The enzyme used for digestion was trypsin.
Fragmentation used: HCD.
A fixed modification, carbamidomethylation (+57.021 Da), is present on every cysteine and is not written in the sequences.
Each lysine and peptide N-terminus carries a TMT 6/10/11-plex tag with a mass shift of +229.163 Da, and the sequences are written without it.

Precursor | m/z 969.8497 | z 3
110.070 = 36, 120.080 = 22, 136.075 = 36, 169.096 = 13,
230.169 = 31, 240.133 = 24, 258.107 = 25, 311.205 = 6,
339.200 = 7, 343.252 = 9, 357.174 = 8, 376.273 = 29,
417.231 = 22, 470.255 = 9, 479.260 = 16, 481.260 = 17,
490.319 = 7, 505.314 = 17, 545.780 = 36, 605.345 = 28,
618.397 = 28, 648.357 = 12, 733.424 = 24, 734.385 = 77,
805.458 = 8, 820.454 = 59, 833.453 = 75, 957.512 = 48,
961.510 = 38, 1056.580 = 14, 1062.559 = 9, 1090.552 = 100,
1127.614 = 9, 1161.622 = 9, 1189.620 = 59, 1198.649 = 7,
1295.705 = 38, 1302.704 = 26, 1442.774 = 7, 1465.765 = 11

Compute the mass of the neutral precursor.
First m/z − 1.00728, then × 3: 2906.527 Da.

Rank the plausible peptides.
LFDEVQEVIYFPAAVHSDLEK
Match confidence: 0.99
Alternatives: n/a

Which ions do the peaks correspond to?
110.070 = imm. H, 120.080 = imm. F, 136.075 = imm. Y, 169.096 = int. PA, 230.169 = intact tag, 240.133 = int. PAA, 258.107 = int. QE, 339.200 = int. PAAV, 343.252 = b1, 357.174 = int. EVQ, 376.273 = y1, 470.255 = y6-18^2+, 479.260 = y6^2+, 490.319 = b2, 505.314 = y2, 605.345 = b3, 618.397 = y3, 648.357 = y10^2+, 733.424 = y4, 734.385 = b4, 805.458 = a5, 820.454 = y5, 833.453 = b5, 957.512 = y6, 961.510 = b6, 1056.580 = y7, 1062.559 = a7, 1090.552 = b7, 1127.614 = y8, 1161.622 = a8, 1189.620 = b8, 1198.649 = y9, 1295.705 = y10, 1302.704 = b9, 1442.774 = y11, 1465.765 = b10

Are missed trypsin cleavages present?
Count: 0.

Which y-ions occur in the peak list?
y1, y2, y3, y4, y5, y6, y7, y8, y9, y10 and y11.

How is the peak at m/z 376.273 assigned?
m/z 376.273 is labelled y1, which refers to the last residue (K), charge 1+.

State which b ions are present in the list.
b1, b2, b3, b4, b5, b6, b7, b8, b9 and b10.